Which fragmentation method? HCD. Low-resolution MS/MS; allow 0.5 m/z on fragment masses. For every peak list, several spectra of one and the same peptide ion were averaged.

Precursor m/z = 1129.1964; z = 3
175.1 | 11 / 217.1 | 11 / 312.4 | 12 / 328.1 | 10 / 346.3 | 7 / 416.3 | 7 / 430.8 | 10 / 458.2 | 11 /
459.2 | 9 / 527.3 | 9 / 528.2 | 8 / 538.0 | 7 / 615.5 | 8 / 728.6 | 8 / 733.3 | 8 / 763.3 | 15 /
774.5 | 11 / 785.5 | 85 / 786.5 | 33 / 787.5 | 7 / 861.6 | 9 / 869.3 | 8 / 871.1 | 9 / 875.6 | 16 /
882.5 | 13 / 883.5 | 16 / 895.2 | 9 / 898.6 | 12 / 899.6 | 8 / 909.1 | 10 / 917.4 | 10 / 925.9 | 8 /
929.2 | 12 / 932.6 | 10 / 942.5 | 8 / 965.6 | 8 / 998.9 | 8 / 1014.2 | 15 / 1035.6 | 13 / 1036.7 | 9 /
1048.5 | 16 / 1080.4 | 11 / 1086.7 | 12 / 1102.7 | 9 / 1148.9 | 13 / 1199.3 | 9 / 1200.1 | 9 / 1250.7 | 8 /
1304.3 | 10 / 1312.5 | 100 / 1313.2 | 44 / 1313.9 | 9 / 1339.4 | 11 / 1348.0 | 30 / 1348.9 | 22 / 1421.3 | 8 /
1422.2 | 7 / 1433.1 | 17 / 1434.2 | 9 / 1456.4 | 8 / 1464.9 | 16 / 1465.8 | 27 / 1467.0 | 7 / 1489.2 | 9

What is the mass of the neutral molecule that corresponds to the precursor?
From (m/z − 1.00728) × 3 we get 3384.567 Da.

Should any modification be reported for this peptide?
Yes. Present: oxidation on M6.

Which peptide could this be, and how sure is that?
DTLQSM[Oxidation]APETSMLDQQQSQSQHLPQQSVAR
Confidence: secure

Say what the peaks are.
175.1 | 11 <y(1)> / 217.1 | 11 <b(2)> / 312.4 | 12 <unknown> / 328.1 | 10 <unknown> / 346.3 | 7 <unknown> / 416.3 | 7 <unknown> / 430.8 | 10 <b(8)²⁺> / 458.2 | 11 <b(4)> /
459.2 | 9 <unknown> / 527.3 | 9 <b(5)-H2O> / 528.2 | 8 <unknown> / 538.0 | 7 <unknown> / 615.5 | 8 <unknown> / 728.6 | 8 <unknown> / 733.3 | 8 <unknown> / 763.3 | 15 <b(7)> /
774.5 | 11 <unknown> / 785.5 | 85 <y(7)> / 786.5 | 33 <y(7) iso1> / 787.5 | 7 <unknown> / 861.6 | 9 <y(15)²⁺> / 869.3 | 8 <unknown> / 871.1 | 9 <unknown> / 875.6 | 16 <unknown> /
882.5 | 13 <unknown> / 883.5 | 16 <unknown> / 895.2 | 9 <unknown> / 898.6 | 12 <y(8)> / 899.6 | 8 <y(8) iso1> / 909.1 | 10 <unknown> / 917.4 | 10 <unknown> / 925.9 | 8 <y(16)²⁺> /
929.2 | 12 <unknown> / 932.6 | 10 <unknown> / 942.5 | 8 <unknown> / 965.6 | 8 <unknown> / 998.9 | 8 <unknown> / 1014.2 | 15 <unknown> / 1035.6 | 13 <y(9)> / 1036.7 | 9 <y(9) iso1> /
1048.5 | 16 <unknown> / 1080.4 | 11 <unknown> / 1086.7 | 12 <unknown> / 1102.7 | 9 <unknown> / 1148.9 | 13 <y(20)²⁺> / 1199.3 | 9 <y(21)²⁺> / 1200.1 | 9 <unknown> / 1250.7 | 8 <y(11)> /
1304.3 | 10 <unknown> / 1312.5 | 100 <y(23)²⁺> / 1313.2 | 44 <unknown> / 1313.9 | 9 <unknown> / 1339.4 | 11 <unknown> / 1348.0 | 30 <y(24)²⁺> / 1348.9 | 22 <unknown> / 1421.3 | 8 <y(25)²⁺> /
1422.2 | 7 <unknown> / 1433.1 | 17 <unknown> / 1434.2 | 9 <unknown> / 1456.4 | 8 <unknown> / 1464.9 | 16 <y(26)²⁺> / 1465.8 | 27 <y(13)> / 1467.0 | 7 <y(13) iso1> / 1489.2 | 9 <unknown>

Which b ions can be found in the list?
b2, b4, b7 and b8.